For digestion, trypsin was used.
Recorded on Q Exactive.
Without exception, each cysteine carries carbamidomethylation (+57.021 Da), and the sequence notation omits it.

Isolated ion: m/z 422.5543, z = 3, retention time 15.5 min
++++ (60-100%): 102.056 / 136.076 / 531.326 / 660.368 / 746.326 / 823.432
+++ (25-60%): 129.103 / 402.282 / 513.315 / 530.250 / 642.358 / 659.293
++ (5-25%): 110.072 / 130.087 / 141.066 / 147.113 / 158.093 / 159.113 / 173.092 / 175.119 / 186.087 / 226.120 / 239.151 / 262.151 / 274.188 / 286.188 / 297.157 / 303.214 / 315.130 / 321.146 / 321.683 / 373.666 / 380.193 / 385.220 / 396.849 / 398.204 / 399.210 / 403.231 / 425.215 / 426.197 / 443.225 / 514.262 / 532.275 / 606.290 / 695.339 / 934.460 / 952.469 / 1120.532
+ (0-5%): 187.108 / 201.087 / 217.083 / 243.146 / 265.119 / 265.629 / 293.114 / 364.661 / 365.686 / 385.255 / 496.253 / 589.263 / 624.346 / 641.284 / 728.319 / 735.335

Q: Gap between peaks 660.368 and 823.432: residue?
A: A difference of 163.064 is observed; it matches tyrosine (Y), residue mass 163.063.

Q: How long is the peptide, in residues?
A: 10 residues in total.

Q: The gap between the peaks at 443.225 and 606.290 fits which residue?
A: Gap: 163.065 | Match: tyrosine (Y) | Residue mass: 163.063

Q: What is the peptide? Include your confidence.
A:
1) KNAEYEEVRK	very high

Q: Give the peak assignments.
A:
147.113	y1
303.214	y2
402.282	y3
531.326	y4
660.368	y5
823.432	y6
952.469	y7
243.146	b2
443.225	b4
606.290	b5
735.335	b6
129.103	y1-H2O
130.087	y1-NH3
385.255	y3-NH3
513.315	y4-H2O
642.358	y5-H2O
321.683	y5-H2O 2+
934.460	y7-H2O
1120.532	y9-NH3
226.120	b2-NH3
297.157	b3-NH3
425.215	b4-H2O
426.197	b4-NH3
589.263	b5-NH3
286.188	a3
158.093	NA-CO internal
173.092	AE-CO internal
186.087	NA internal
201.087	AE internal
265.119	EY-CO internal
293.114	EY internal
315.130	NAE internal
385.220	EVR internal
514.262	EEVR internal
102.056	imm E
136.076	imm Y

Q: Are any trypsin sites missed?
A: n = 2; after K1 and R9.

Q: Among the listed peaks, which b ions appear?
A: b2, b4, b5 and b6.